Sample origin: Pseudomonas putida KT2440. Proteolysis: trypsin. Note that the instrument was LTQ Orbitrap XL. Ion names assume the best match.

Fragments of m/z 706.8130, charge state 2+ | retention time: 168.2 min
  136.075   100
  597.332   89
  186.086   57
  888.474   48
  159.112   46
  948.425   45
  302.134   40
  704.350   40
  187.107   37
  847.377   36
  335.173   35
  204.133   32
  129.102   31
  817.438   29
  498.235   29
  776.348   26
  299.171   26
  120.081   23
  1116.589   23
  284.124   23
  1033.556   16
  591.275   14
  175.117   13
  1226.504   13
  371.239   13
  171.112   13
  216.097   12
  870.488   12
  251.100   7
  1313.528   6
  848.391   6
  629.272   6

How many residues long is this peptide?
It has 12 residues.

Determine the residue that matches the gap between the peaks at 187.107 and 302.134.
Measured gap 115.027 versus residue mass 115.027: a match to aspartate (D).

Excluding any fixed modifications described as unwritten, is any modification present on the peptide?
None to report.

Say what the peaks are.
imm. F 120.081 | y1-H2O 129.102 | imm. Y 136.075 | a2 159.112 | b2 187.107 | y2 204.133 | b3-H2O 284.124 | b3 302.134 | y3 335.173 | y4 498.235 | y5 629.272 | y6 776.348 | y7 847.377 | y8 948.425 | y10 1226.504 | y11 1313.528

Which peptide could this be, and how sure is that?
- VSDYTAFMYMGK (confidence 99%)